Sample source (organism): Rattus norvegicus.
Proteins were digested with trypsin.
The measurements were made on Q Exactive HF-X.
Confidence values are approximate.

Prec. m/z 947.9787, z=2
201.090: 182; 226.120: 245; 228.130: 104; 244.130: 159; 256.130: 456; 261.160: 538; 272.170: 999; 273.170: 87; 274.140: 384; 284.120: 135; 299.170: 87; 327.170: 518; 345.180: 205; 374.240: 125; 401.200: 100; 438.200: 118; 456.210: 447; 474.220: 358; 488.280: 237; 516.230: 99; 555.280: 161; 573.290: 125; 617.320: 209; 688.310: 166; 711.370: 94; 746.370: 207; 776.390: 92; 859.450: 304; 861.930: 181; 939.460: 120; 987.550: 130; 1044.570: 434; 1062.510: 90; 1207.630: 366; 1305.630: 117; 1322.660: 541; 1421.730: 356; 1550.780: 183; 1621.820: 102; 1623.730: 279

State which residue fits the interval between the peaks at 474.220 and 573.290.
The distance between the peaks is 99.070, which fits the residue mass of valine (V), 99.068.

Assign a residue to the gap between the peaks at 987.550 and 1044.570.
Taking the difference yields 57.020, in agreement with glycine (G), residue mass 57.021.

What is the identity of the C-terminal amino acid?
K (lysine).

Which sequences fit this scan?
{"TATAEVDYGKLEENLNK": "probable, 90%"}

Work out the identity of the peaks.
261.160 = y_2 | 374.240 = y_3 | 488.280 = y_4 | 617.320 = y_5 | 746.370 = y_6 | 859.450 = y_7 | 987.550 = y_8 | 1044.570 = y_9 | 1207.630 = y_10 | 1322.660 = y_11 | 1421.730 = y_12 | 711.370 = y_12^2 | 1550.780 = y_13 | 1621.820 = y_14 | 861.930 = y_15^2 | 274.140 = b_3 | 345.180 = b_4 | 474.220 = b_5 | 573.290 = b_6 | 688.310 = b_7 | 244.130 = y_2-17 | 1305.630 = y_11-17 | 256.130 = b_3-18 | 327.170 = b_4-18 | 456.210 = b_5-18 | 555.280 = b_6-18 | 939.460 = precursor-17^2

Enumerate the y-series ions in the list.
y2, y3, y4, y5, y6, y7, y8, y9, y10, y11, y12, y13, y14 and y15.

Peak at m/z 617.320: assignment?
For m/z 617.320, the assignment is y_5: the last 5 residues (ENLNK), charge 1+.